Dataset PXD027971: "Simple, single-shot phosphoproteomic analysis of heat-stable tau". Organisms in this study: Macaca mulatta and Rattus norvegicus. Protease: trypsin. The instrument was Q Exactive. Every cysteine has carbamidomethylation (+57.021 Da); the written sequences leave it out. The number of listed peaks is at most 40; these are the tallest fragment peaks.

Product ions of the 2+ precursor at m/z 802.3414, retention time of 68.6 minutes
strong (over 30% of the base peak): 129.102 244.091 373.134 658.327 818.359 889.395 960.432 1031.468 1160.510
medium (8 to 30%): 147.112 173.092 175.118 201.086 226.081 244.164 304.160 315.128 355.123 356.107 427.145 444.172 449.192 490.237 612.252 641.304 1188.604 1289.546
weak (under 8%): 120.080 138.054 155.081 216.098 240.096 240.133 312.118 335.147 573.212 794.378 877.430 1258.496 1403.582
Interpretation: AENEEAAACPAWER
Est. probability: 99%
Mods: only the fixed ones
Elemental formula: C66H98N20O25S
Calculated monoisotopic mass: 1602.6733 Da
Precursor mass error: -3.1 ppm
Explained intensity: 78%
Backbone bonds with an ion: 11 of 13
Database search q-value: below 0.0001
Peak annotations:
y9+: 1031.468
y8+: 960.432
y7+: 889.395
y5+: 658.327
y6+: 818.359
y10+: 1160.510
internal EN: 244.091
internal ENE: 373.134
y1+: 175.118
b2+: 201.086
b3+: 315.128
internal EN-H2O: 226.081
a2+: 173.092
b4+: 444.172
y2+: 304.160
y11+: 1289.546
internal ENE-H2O: 355.123
y5-NH3+: 641.304
y3+: 490.237
b4-NH3+: 427.145
internal EN-CO: 216.098
y12+: 1403.582
b5+: 573.212